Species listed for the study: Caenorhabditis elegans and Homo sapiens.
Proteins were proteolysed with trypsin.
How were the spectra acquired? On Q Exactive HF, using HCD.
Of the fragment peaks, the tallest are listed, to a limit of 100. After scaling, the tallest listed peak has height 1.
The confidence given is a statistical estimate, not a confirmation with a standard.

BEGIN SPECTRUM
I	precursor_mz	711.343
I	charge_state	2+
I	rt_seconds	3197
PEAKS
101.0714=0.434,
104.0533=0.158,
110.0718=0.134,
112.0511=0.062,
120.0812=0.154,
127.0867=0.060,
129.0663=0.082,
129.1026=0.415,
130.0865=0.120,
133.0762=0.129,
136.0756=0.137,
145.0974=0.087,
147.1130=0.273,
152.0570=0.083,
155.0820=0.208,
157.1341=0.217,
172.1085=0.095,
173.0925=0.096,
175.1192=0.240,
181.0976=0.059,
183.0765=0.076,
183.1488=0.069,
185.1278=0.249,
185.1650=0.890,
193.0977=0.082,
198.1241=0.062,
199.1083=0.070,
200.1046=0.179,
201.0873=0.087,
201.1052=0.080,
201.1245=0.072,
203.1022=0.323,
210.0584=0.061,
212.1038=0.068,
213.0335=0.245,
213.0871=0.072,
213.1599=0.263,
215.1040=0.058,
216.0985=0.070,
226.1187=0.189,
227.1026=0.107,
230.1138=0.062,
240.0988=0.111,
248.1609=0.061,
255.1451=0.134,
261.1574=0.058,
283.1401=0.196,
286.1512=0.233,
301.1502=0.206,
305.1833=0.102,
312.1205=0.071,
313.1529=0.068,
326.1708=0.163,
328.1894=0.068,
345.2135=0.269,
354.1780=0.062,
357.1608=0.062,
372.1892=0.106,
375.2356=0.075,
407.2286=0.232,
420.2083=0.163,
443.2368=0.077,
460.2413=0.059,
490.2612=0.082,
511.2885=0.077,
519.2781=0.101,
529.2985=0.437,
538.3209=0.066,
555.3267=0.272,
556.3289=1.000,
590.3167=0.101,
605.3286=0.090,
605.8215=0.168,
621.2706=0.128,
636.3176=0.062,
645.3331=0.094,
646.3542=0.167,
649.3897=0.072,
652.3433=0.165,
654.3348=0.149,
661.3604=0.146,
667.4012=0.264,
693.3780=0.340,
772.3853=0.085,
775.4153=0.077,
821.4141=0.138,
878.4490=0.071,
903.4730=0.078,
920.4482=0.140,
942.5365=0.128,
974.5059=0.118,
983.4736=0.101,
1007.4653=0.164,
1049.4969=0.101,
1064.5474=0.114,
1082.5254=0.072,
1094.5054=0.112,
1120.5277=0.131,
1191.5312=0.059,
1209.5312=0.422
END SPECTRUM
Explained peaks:
m/z 147.1130: y(1)+
m/z 248.1609: y(2)+
m/z 345.2135: y(3)+
m/z 529.2985: y(5)+
m/z 1007.4653: y(9)+
m/z 1094.5054: y(10)+
m/z 1209.5312: y(11)+
m/z 213.1599: b(2)+
m/z 328.1894: b(3)+
m/z 129.1026: y(1)-H2O+
m/z 130.0865: y(1)-NH3+
m/z 511.2885: y(5)-H2O+
m/z 185.1650: a(2)+
m/z 136.0756: Imm-Y
ID: LVDSGEYEPSPTK
Est. probability: 99%
Modified residues: none
Theoretical neutral mass: 1420.6722 Da
Explained intensity: 24%
Cleavages seen: 7 of 12
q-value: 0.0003
Protein: Transmembrane and coiled-coil domains protein 2 (C15H9.4, Q18025)
Position in protein: 106-118
Taxon: Caenorhabditis elegans
Measured neutral mass: 1420.671 Da
Residues the ladder does not order: L1-V2, G5-E8, P9-S10